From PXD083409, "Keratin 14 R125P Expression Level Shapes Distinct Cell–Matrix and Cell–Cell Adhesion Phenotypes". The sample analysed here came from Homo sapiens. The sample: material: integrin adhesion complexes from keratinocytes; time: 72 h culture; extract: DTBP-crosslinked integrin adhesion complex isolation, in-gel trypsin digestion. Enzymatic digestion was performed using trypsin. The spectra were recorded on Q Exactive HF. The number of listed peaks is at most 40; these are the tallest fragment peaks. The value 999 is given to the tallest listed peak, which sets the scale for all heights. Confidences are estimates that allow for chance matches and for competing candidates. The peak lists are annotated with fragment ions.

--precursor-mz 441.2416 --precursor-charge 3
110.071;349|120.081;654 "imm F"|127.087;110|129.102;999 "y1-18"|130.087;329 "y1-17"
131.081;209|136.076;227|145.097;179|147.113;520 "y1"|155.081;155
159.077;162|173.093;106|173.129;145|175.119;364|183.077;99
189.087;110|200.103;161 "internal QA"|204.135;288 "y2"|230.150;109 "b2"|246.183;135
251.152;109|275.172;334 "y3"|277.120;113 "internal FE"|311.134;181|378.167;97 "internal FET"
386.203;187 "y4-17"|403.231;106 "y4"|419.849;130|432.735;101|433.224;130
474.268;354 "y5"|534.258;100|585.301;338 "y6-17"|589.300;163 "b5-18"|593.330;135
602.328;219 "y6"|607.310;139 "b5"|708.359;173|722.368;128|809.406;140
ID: TKFETLQAQAGK - firm
Mods: none | Elemental formula: C58H96N16O19 | Theoretical neutral mass: 1320.7038 Da | Cleavages seen: 8 of 11 | Protein: Keratin, type II cytoskeletal 7 (KRT7, P08729) | Termini: one end was not made by the enzyme | Order taken from the database: T1-K2, F3-T5